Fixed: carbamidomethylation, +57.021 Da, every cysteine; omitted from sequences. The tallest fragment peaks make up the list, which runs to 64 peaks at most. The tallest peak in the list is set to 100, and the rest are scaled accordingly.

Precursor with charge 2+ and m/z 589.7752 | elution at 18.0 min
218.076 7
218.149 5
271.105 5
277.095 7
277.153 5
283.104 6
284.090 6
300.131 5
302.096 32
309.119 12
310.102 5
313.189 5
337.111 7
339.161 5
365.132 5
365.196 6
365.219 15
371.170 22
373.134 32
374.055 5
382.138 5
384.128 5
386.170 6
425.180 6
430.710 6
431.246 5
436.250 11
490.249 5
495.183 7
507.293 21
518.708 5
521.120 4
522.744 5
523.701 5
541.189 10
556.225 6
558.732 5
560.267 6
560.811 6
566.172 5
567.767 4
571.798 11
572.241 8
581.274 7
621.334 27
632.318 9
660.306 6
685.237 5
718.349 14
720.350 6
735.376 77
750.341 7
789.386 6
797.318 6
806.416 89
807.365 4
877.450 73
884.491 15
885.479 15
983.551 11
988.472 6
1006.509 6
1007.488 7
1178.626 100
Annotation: 218.149 (y2) | 365.219 (y3) | 436.250 (y4) | 507.293 (y5) | 621.334 (y6) | 735.376 (y7) | 806.416 (y8) | 877.450 (y9) | 1006.509 (y10) | 302.096 (b3) | 373.134 (b4) | 718.349 (y7-NH3) | 789.386 (y8-NH3) | 430.710 (y9-NH3(2+)) | 988.472 (y10-H2O) | 284.090 (b3-H2O) | 541.189 (b6-NH3) | 797.318 (b9-NH3) | 300.131 (int. ANN) | 371.170 (int. AANN)
Suggested sequence: GDEAANNAAFAK
Confidence: 99%
Formula: C49H75N15O19; Precursor error: -0.4 ppm; Matched intensity: 55%; Bonds covered: 9 of 11; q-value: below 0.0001; Observed mass: 1177.536 Da

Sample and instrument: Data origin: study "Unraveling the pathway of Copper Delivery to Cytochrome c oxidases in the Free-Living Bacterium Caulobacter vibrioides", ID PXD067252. This one is from Caulobacter vibrioides NA1000. Recorded for this sample: strain: NA1000; material: whole cells. The digesting enzyme was trypsin. Mass spectrometer: timsTOF Pro.